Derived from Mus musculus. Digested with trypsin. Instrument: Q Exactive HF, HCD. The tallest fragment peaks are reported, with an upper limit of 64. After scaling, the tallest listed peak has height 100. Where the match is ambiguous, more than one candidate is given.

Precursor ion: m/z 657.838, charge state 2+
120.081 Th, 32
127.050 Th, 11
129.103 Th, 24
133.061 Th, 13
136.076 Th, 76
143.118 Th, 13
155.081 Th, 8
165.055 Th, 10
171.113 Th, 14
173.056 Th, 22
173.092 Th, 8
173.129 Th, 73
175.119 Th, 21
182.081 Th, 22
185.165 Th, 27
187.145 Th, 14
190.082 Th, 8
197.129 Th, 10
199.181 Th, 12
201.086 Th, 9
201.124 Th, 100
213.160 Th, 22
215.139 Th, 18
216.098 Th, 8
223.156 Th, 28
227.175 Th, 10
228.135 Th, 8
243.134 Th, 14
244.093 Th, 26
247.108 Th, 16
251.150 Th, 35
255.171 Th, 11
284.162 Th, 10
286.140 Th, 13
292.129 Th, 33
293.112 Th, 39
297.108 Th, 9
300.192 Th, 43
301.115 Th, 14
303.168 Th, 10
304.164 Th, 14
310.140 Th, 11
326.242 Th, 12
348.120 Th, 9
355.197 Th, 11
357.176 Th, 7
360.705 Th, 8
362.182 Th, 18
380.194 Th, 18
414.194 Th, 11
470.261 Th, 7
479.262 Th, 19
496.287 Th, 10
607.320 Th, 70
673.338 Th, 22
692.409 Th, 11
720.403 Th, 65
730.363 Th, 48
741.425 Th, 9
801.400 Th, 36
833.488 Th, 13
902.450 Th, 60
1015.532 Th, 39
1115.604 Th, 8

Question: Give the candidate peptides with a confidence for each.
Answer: HIEVQILGDQY
Probability correct: 99%

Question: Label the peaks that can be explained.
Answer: 182.081 y1, 310.140 y2, 251.150 b2, 380.194 b3, 479.262 b4, 607.320 b5, 304.164 b5^2, 720.403 b6, 360.705 b6^2, 833.488 b7, 292.129 y2-H2O, 293.112 y2-NH3, 362.182 b3-H2O, 223.156 a2, 692.409 a6, 286.140 int LGD, 301.115 int GDQ, 357.176 int EVQ, 470.261 int IEVQ, 136.076 imm Y